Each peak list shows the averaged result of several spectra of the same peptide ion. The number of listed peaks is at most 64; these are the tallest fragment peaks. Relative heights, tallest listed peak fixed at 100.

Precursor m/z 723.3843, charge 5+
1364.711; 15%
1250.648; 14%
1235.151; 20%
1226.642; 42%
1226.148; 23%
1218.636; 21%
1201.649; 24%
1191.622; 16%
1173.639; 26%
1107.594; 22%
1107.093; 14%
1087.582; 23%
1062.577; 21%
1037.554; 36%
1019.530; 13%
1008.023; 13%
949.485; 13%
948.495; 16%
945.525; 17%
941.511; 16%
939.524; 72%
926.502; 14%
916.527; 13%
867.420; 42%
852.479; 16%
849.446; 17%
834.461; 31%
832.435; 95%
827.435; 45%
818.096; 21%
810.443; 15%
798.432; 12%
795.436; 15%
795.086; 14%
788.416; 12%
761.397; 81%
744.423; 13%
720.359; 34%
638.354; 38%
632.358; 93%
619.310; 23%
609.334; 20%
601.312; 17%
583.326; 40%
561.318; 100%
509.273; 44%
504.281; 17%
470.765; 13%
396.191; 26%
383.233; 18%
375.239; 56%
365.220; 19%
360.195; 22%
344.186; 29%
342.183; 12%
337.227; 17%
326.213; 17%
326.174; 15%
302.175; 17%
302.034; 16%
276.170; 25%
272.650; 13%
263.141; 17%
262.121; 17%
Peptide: VVPMKGWLN(+0.98)IFNPTFTLHLLEESIAEAWVTR (about even, 45%) / VVPMKGWLNIFN(+0.98)PTFTLHLLEESIAEAWVTR (about even, 45%)
Marked peaks (first sequence): y2 = 276.170; y3 = 375.239; y4 = 561.318; y5 = 632.358; y6 = 761.397; y7 = 832.435; y8 = 945.525; y14++ = 827.435; y17++ = 1008.023; y19++ = 1107.093; b7 = 798.432; b21++ = 1226.642; b21+++ = 818.096; y4-NH3++ = 272.650; y19++ M+1 = 1107.594

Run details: Sampled organism(s): Escherichia coli. Fragmentation = HCD.